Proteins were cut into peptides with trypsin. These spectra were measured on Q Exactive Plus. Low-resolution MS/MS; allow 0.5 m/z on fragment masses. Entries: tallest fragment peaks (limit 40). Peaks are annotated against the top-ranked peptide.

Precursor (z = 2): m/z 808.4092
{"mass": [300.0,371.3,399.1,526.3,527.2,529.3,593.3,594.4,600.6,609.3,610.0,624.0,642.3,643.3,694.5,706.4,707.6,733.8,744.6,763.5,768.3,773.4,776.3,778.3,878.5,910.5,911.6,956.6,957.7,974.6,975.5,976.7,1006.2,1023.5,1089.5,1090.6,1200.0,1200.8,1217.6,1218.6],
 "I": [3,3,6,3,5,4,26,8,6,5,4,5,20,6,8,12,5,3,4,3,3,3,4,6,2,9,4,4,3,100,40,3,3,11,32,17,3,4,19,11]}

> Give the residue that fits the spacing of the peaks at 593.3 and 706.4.
The gap amounts to 113.1; the matching residue is leucine or isoleucine (L/I) at residue mass 113.1.

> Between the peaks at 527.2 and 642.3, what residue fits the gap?
Observed 115.1, residue mass 115.0, matched to aspartate (D).

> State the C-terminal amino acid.
Arginine [R].

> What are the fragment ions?
593.3 [y5] | 706.4 [y6 +L] | 974.6 [y9 +PGN] | 1089.5 [y10 +D] | 1217.6 [y11 +Q] | 609.3 [y11 2+] | 694.5 [y13 2+ +AV] | 300.0 [b3 +IDA] | 527.2 [b5 +VQ] | 642.3 [b6 +D] | 910.5 [b9 +PGN] | 1023.5 [b10 +L] | 956.6 [y9-H2O] | 778.3 [b8-H2O] | 371.3 [a4] | 594.4 [y5 isotope] | 643.3 [b6 isotope] | 707.6 [y6 isotope] | 911.6 [b9 isotope] | 957.7 [y9-H2O isotope] | 975.5 [y9 isotope] | 1090.6 [y10 isotope] | 1218.6 [y11 isotope]

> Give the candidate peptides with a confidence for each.
IDAVQDPGNLGTM[Oxidation]IR
Confidence: 0.99
Other candidates: n/a

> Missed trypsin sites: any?
There are none.

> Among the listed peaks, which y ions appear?
y5, y6, y9, y10, y11 and y13.